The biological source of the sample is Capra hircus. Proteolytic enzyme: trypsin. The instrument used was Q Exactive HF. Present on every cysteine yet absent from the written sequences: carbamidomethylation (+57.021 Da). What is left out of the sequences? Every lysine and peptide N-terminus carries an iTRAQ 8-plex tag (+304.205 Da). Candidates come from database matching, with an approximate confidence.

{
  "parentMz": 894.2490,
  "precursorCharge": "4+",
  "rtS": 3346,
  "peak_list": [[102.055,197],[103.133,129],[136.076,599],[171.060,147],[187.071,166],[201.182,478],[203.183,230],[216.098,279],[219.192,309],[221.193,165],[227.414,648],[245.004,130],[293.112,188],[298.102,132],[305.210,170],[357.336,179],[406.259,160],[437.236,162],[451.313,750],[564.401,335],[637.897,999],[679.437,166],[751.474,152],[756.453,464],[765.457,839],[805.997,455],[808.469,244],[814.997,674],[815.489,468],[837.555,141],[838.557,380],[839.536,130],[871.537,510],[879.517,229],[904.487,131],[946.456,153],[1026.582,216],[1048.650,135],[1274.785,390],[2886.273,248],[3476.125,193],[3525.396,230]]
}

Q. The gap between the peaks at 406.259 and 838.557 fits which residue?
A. A residue mass of 432.300, that of lysine (K) with an iTRAQ 8-plex tag, matches the observed gap of 432.298.

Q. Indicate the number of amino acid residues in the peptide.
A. The peptide has 24 residues.

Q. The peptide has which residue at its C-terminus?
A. K, that is, lysine.

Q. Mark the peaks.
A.
102.055 → immonium E
136.076 → immonium Y
187.071 → int. EG
216.098 → int. SQ
293.112 → int. YE
305.210 → cleaved tag
406.259 → b1
437.236 → int. PPLE
451.313 → y1
564.401 → y2
637.897 → b6²⁺
679.437 → y3
756.453 → b9-H2O²⁺
765.457 → b9²⁺
805.997 → b10-H2O²⁺
808.469 → y4
814.997 → b10²⁺
838.557 → b2
871.537 → b11²⁺
879.517 → y5
1026.582 → y6
1274.785 → b6

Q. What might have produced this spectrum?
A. TKPPLEPGTVLYEGELSQFAEDIK, 99%